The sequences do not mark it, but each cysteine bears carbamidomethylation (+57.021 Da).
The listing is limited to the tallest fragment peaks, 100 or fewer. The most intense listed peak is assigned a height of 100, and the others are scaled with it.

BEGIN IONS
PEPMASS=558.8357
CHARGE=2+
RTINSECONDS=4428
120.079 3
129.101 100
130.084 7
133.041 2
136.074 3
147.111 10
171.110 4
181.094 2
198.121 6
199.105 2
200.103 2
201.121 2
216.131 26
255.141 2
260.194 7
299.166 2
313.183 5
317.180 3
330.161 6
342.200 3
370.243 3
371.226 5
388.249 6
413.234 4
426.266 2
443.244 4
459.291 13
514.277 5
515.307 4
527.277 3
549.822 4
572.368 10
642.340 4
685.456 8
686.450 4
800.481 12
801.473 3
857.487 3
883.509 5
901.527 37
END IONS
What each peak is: {"y1+": 147.111, "y2+": 260.194, "y3+": 388.249, "y4+": 459.291, "y5+": 572.368, "y6+": 685.456, "y7+": 800.481, "y8+": 901.527, "y9++": 515.307, "b2+": 216.131, "b3+": 317.180, "b8+": 857.487, "y1-H2O+": 129.101, "y1-NH3+": 130.084, "y3-H2O+": 370.243, "y3-NH3+": 371.226, "y8-H2O+": 883.509, "b2-H2O+": 198.121, "b2-NH3+": 199.105, "b3-H2O+": 299.166, "b5-H2O+": 527.277, "prec-H2O++": 549.822, "int. AQ": 200.103, "int. LAQ": 313.183, "int. TDL": 330.161, "int. DLL": 342.200, "int. DLLA": 413.234, "int. LLAQ": 426.266, "int. TDLL": 443.244}
Proposed sequence: SKTDLLAQLK
Confidence in the match: firm, 99%
Alternatives: nothing close
Elemental formula: C49H89N13O16
Theoretical neutral mass: 1115.6550 Da
Mass error: +1.6 ppm
Bonds covered: 9 of 9
Observed mass: 1115.657 Da
Order not fixed by the main ion series: none

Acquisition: Experimental condition: organism: Nicotiana benthamiana. Digestion: trypsin. Instrument = Orbitrap Exploris 480; fragmentation = HCD.